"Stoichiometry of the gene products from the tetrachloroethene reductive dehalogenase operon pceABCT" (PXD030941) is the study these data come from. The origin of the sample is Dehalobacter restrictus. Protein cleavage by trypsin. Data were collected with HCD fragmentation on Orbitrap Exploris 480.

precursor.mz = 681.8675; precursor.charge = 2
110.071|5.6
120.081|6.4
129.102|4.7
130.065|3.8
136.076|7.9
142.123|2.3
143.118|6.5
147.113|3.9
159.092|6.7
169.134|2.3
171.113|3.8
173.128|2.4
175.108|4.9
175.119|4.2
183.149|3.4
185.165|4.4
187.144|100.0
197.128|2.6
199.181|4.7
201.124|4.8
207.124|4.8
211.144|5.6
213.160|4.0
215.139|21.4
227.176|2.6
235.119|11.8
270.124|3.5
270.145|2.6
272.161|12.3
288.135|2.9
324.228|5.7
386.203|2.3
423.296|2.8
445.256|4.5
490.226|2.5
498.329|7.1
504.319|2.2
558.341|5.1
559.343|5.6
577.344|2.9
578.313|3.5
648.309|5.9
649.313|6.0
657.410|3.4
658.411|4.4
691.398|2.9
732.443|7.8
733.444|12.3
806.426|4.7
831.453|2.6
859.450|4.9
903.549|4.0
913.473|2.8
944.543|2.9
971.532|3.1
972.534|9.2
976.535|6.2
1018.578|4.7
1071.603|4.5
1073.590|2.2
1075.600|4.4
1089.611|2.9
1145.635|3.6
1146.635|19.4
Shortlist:
1. WTVGIDIGSVSTK - high
PTMs: none | Mass error: +1.0 ppm | Explained intensity: 10% | Bonds covered: 6 of 12 | Protein match: 2-hydroxyglutaryl-CoA dehydratase (GQ588_12620, A0A857DL19) | Protein positions: 3-15 | Organism: Dehalobacter restrictus | Order not shown by the fragments: W1-T2, G4-I5, G8-T12
Peak annotations:
110.071|5.6 "?"
120.081|6.4 "?"
129.102|4.7 "y1-H2O"
130.065|3.8 "?"
136.076|7.9 "?"
142.123|2.3 "?"
143.118|6.5 "?"
147.113|3.9 "y1"
159.092|6.7 "imm. W"
169.134|2.3 "?"
171.113|3.8 "?"
173.128|2.4 "?"
175.108|4.9 "?"
175.119|4.2 "?"
183.149|3.4 "?"
185.165|4.4 "?"
187.144|100.0 "?"
197.128|2.6 "?"
199.181|4.7 "?"
201.124|4.8 "?"
207.124|4.8 "?"
211.144|5.6 "?"
213.160|4.0 "?"
215.139|21.4 "?"
227.176|2.6 "?"
235.119|11.8 "?"
270.124|3.5 "b2-H2O"
270.145|2.6 "?"
272.161|12.3 "?"
288.135|2.9 "b2"
324.228|5.7 "?"
386.203|2.3 "?"
423.296|2.8 "?"
445.256|4.5 "?"
490.226|2.5 "?"
498.329|7.1 "?"
504.319|2.2 "?"
558.341|5.1 "?"
559.343|5.6 "?"
577.344|2.9 "?"
578.313|3.5 "y6"
648.309|5.9 "?"
649.313|6.0 "?"
657.410|3.4 "?"
658.411|4.4 "?"
691.398|2.9 "y7"
732.443|7.8 "?"
733.444|12.3 "?"
806.426|4.7 "y8"
831.453|2.6 "?"
859.450|4.9 "?"
903.549|4.0 "?"
913.473|2.8 "?"
944.543|2.9 "?"
971.532|3.1 "?"
972.534|9.2 "?"
976.535|6.2 "y10"
1018.578|4.7 "?"
1071.603|4.5 "?"
1073.590|2.2 "?"
1075.600|4.4 "y11"
1089.611|2.9 "?"
1145.635|3.6 "?"
1146.635|19.4 "?"